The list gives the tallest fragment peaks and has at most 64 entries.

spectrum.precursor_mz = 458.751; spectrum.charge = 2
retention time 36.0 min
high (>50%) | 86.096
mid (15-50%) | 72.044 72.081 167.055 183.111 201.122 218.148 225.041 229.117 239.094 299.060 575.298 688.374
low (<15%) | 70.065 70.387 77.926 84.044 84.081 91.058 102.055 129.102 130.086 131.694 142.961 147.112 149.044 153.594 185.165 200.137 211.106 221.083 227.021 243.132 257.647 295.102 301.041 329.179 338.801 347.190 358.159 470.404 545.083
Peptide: EVLDLEAK [confident]
Mods: none; Elemental formula: C40H69N9O15; Protein's organism: Nitrospira moscoviensis
Assigned peaks:
86.096: immonium L/I
201.122: a2
575.298: y5
218.148: y2
72.081: immonium V
229.117: b2
688.374: y6
329.179: y3-H2O
147.112: y1
129.102: y1-H2O
84.081: immonium K-NH3
347.190: y3
102.055: a1
243.132: internal-LE
130.086: y1-NH3
84.044: immonium E-H2O
358.159: internal-DLE
211.106: b2-H2O
200.137: y2-H2O

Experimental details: Sample: Nitrospira moscoviensis. Recorded for this sample: run type: fraction series; strain: M-1; genome: NZ_CP011801.1; material: cells; medium: NOB mineral salts medium with nitrite; setting: membrane bioreactor, steady state; extract: soluble protein fraction, high pH reversed-phase fractionated; fraction: high pH fraction 1. Proteins were cut into peptides with trypsin. Instrument used: Q Exactive.